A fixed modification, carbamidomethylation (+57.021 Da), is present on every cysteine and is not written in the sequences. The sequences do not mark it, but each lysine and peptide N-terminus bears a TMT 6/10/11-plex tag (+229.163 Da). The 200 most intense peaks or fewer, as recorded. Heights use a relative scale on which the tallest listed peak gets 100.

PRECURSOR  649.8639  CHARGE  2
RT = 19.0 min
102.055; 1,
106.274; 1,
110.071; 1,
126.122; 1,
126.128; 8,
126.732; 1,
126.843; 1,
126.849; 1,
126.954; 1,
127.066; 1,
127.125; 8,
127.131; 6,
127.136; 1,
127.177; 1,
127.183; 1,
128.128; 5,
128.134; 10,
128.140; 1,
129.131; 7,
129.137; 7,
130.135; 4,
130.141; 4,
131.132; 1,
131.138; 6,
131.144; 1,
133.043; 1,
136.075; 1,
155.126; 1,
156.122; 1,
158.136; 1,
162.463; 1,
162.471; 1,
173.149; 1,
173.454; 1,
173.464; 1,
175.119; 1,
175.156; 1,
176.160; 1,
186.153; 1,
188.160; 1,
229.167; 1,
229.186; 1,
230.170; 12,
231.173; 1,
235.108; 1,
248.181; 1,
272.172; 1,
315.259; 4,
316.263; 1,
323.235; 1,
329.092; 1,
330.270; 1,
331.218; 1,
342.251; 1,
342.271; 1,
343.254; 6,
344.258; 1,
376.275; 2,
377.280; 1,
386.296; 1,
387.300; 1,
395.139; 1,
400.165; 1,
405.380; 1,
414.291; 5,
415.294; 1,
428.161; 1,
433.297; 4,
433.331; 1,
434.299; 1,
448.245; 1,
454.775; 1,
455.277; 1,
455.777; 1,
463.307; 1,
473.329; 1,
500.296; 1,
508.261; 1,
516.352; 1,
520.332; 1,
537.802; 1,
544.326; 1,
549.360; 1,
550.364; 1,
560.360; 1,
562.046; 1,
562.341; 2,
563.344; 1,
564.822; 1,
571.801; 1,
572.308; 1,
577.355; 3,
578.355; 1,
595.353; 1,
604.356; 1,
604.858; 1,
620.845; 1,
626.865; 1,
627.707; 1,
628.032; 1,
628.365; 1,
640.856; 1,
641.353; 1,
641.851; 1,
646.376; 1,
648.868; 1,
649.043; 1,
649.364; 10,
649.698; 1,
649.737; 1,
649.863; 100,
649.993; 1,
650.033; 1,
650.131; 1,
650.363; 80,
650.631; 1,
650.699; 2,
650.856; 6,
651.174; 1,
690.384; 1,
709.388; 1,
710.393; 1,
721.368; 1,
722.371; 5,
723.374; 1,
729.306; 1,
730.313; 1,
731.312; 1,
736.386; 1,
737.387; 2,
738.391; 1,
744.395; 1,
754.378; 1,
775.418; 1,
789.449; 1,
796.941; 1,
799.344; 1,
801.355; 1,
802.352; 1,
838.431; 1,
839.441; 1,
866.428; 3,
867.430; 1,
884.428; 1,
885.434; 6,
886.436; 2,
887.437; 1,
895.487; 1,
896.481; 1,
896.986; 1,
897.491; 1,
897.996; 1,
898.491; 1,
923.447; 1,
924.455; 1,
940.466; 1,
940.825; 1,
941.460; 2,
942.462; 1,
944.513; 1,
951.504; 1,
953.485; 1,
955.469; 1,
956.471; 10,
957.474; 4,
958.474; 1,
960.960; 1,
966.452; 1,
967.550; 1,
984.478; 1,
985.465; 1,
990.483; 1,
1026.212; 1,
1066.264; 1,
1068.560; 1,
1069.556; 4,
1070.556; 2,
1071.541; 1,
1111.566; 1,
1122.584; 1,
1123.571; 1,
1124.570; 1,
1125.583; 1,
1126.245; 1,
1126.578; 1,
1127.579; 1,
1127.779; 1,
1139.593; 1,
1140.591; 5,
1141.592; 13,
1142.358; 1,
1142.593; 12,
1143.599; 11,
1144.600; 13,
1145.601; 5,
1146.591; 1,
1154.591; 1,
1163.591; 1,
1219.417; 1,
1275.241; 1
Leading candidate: LAYCEGK
Chance of being right: 99%
Other candidates: none
PTMs: only the fixed ones; Monoisotopic mass: 1297.7106 Da; Precursor error: +2.0 ppm; Share of listed intensity explained: 56%; Cleavages seen: 6 of 6; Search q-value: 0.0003; Protein's organism: Homo sapiens; Order not fixed by the main ion series: none
Marked peaks: 102.055 = E immonium; 126.122 = reporter ion; 126.128 = reporter ion; 127.125 = reporter ion; 127.131 = reporter ion; 127.136 = reporter ion; 128.128 = reporter ion; 128.134 = reporter ion; 128.140 = reporter ion; 129.131 = reporter ion; 129.137 = reporter ion; 130.135 = reporter ion; 130.141 = reporter ion; 131.132 = reporter ion; 131.138 = reporter ion; 131.144 = reporter ion; 133.043 = C(cam) immonium; 136.075 = Y immonium; 230.170 = cleaved tag; 231.173 = cleaved tag 13C; 235.108 = int. AY; 315.259 = a1; 316.263 = a1 13C; 343.254 = b1; 344.258 = b1 13C; 376.275 = y1; 377.280 = y1 13C; 386.296 = a2; 387.300 = a2 13C; 395.139 = int. AYC; 414.291 = b2; 415.294 = b2 13C; 433.297 = y2; 434.299 = y2 13C; 544.326 = y3-H2O; 549.360 = a3; 550.364 = a3 13C; 562.341 = y3; 563.344 = y3 13C; 577.355 = b3; 578.355 = b3 13C; 640.856 = prec-H2O 2+; 641.353 = prec-NH3 2+; 641.851 = prec-NH3 2+ 13C; 649.863 = prec 2+; 709.388 = a4; 710.393 = a4 13C; 722.371 = y4; 723.374 = y4 13C; 737.387 = b4; 738.391 = b4 13C; 838.431 = a5; 839.441 = a5 13C; 866.428 = b5; 867.430 = b5 13C; 885.434 = y5; 886.436 = y5 13C; 887.437 = y5 13C2; 923.447 = b6; 924.455 = b6 13C; 956.471 = y6; 957.474 = y6 13C; 958.474 = y6 13C2

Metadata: This sample is of Homo sapiens origin. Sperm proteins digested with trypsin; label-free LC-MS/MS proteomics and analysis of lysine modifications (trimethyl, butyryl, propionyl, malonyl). Recorded for this sample: material: sperm from semen; clinical group: normal. The peptides result from digestion with trypsin. Data were collected with HCD fragmentation on Orbitrap Fusion.